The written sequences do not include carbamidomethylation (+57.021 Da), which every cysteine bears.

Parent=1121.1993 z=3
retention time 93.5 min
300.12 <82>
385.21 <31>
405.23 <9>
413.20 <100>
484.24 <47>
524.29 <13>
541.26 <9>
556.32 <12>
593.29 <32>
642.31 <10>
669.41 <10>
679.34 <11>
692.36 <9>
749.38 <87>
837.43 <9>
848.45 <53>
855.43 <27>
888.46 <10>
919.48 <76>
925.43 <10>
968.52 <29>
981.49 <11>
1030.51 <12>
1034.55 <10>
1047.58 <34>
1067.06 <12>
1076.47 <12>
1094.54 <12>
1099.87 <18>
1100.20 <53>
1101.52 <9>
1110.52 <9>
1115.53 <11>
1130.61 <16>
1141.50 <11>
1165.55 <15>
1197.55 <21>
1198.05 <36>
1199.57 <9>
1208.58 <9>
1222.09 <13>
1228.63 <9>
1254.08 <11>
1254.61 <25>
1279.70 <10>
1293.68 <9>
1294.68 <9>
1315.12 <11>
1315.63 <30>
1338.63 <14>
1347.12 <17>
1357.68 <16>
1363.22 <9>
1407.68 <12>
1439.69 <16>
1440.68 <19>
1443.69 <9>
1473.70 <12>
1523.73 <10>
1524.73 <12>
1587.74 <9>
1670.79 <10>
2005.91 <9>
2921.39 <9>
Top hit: (+42.01)-AADLAGKWILESSENFDDYM(+15.99)KAVGVGMVMR
Conf.: confident, 99%
Theoretical neutral mass: 3360.5829 Da; Share of listed intensity explained: 76%; Backbone bonds with an ion: 17 of 29; Protein: Sodium/calcium exchanger regulatory protein 1 (C4N147)
Interpreted peaks:
300.12 <82> b3
385.21 <31> a4
405.23 <9> y3
413.20 <100> b4
484.24 <47> b5
524.29 <13> y10^2
541.26 <9> b6
556.32 <12> ?
593.29 <32> y5
642.31 <10> ?
669.41 <10> ?
679.34 <11> y12^2
692.36 <9> y6
749.38 <87> y7
837.43 <9> b8-H2O
848.45 <53> y8
855.43 <27> b8
888.46 <10> ?
919.48 <76> y9
925.43 <10> ?
968.52 <29> b9
981.49 <11> ?
1030.51 <12> ?
1034.55 <10> ?
1047.58 <34> y10
1067.06 <12> ?
1076.47 <12> y19^2
1094.54 <12> ?
1099.87 <18> precursor-CH4SO^3
1100.20 <53> precursor-CH4SO^3 iso1
1101.52 <9> ?
1110.52 <9> ?
1115.53 <11> precursor-NH3^3
1130.61 <16> ?
1141.50 <11> ?
1165.55 <15> y21-CH4SO^2
1197.55 <21> y21^2
1198.05 <36> y21^2 iso1
1199.57 <9> ?
1208.58 <9> ?
1222.09 <13> y22-CH4SO^2
1228.63 <9> ?
1254.08 <11> y22^2
1254.61 <25> ?
1279.70 <10> ?
1293.68 <9> y12-CH4SO
1294.68 <9> y12-CH4SO iso1
1315.12 <11> y23-CH4SO^2
1315.63 <30> y23-CH4SO^2 iso1
1338.63 <14> ?
1347.12 <17> y23^2
1357.68 <16> y12
1363.22 <9> ?
1407.68 <12> y25-CH4SO^2
1439.69 <16> y25^2
1440.68 <19> ?
1443.69 <9> ?
1473.70 <12> ?
1523.73 <10> y14-CH4SO
1524.73 <12> y14-CH4SO iso1
1587.74 <9> y14
1670.79 <10> ?
2005.91 <9> ?
2921.39 <9> ?

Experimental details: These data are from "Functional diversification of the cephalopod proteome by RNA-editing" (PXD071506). The study's record names Homo sapiens and Doryteuthis pealeii. For digestion, trypsin was used. Instrument used: Orbitrap Exploris 480. Fragmentation used: HCD.